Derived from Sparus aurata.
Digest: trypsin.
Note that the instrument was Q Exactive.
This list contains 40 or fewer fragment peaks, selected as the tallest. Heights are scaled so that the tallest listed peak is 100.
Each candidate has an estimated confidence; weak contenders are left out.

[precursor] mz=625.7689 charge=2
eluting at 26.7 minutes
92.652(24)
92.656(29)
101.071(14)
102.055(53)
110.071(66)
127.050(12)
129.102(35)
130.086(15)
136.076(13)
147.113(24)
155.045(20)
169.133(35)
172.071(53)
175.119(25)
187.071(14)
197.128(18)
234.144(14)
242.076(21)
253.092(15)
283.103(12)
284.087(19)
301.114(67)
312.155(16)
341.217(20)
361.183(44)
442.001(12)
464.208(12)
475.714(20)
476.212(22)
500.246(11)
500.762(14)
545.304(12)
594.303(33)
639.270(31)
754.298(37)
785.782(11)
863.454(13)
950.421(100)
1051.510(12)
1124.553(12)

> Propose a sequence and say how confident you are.
NGEPVDYDGER (confidence 0.99)

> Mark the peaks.
175.119 [y1]; 361.183 [y3]; 476.212 [y4]; 639.270 [y5]; 754.298 [y6]; 950.421 [y8]; 475.714 [y8²⁺]; 172.071 [b2]; 301.114 [b3]; 155.045 [b2-NH3]; 283.103 [b3-H2O]; 284.087 [b3-NH3]; 169.133 [internal-PV-CO]; 187.071 [internal-GE]; 197.128 [internal-PV]; 312.155 [internal-PVD]; 102.055 [immonium E]; 136.076 [immonium Y]

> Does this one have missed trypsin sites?
Missed cleavages: none.

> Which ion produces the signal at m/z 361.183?
m/z 361.183 corresponds to y3, i.e. the last 3 residues (GER), charge 1+.

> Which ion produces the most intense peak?
The peak at m/z 950.421 belongs to y8, i.e. the last 8 residues (PVDYDGER), charge 1+.